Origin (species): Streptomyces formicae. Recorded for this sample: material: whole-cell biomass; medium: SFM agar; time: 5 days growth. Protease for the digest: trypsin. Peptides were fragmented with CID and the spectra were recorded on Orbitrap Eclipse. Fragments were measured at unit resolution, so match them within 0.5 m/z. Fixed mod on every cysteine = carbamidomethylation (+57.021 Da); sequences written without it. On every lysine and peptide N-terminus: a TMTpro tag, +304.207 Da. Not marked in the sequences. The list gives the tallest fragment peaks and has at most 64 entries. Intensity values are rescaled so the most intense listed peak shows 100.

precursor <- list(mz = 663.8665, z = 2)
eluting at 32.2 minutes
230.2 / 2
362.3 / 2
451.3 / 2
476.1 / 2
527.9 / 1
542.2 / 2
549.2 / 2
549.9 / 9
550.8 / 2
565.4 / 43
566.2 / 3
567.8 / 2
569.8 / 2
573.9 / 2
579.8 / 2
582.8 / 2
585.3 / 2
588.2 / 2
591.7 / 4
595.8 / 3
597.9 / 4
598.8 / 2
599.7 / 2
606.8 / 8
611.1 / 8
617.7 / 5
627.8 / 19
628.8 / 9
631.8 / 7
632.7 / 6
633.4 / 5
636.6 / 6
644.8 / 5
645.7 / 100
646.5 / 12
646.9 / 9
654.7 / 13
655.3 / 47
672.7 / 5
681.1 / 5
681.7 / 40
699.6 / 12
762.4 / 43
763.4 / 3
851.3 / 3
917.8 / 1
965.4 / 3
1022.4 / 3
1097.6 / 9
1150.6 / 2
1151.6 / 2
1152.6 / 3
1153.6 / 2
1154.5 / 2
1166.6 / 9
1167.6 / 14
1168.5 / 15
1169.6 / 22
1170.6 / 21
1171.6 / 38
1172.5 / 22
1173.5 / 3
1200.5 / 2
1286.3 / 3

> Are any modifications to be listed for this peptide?
No.

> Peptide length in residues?
8 residues.

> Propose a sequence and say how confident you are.
GNGNDGGK
Estimated confidence: high

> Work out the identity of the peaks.
362.3  b1
451.3  y1
565.4  y3
566.2  y3 iso1
655.3  precursor-H2O²⁺
762.4  b5
763.4  b5 iso1
851.3  y6
965.4  y7

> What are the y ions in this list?
y1, y3, y6 and y7.

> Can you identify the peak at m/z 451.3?
The peak at m/z 451.3 belongs to y1, i.e. the last residue (K), charge 1+.

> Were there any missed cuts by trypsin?
It has none.

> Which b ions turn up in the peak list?
b1 and b5.